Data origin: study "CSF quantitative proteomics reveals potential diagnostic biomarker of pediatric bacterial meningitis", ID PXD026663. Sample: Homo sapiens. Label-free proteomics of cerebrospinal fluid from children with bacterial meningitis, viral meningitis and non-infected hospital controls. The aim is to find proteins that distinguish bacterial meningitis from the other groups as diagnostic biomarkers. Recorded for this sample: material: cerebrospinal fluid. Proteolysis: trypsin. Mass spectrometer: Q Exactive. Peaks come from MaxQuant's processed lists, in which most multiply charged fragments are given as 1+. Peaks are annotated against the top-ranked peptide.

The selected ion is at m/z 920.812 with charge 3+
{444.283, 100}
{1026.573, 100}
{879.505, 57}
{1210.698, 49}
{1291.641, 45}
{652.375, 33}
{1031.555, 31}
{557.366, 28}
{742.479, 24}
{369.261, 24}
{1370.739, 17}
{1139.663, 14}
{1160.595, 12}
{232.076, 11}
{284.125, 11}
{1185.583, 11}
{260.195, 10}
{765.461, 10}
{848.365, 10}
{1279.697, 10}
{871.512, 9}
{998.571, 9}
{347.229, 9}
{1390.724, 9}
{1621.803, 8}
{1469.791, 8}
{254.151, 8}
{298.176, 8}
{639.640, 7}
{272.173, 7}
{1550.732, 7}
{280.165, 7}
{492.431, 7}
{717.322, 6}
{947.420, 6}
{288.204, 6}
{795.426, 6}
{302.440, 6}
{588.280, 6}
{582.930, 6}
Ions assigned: 232.076: int. AC(+57.02) | 260.195: y2 | 280.165: int. LPS-H2O | 284.125: int. PAD | 298.176: int. LPS | 347.229: y3 | 369.261: b3 | 444.283: y4 | 557.366: y5 | 652.375: b6 | 742.479: y7 | 765.461: b7 | 871.512: y8 | 879.505: b8 | 1026.573: b9 | 1031.555: y9 | 1139.663: b10 | 1160.595: y10 | 1210.698: b11 | 1291.641: y11 | 1370.739: b12 | 1390.724: y12 | 1469.791: b13 | 1550.732: y13 | 1621.803: y14
ID: LVRPADINFLAC(+57.02)VMEC(+57.02)EGKLPSLK
Est. probability: 0.99
Modifications: carbamidomethylation on C12 and carbamidomethylation on C16 | Molecular formula: C121H202N32O35S3 | Monoisotopic mass: 2759.4172 Da | Explained intensity: 85% | Bond coverage: 17 of 23 | Protein: Proenkephalin-A (PENK, P01210) | Protein positions: 37-60 | Neutral mass: 2759.414 Da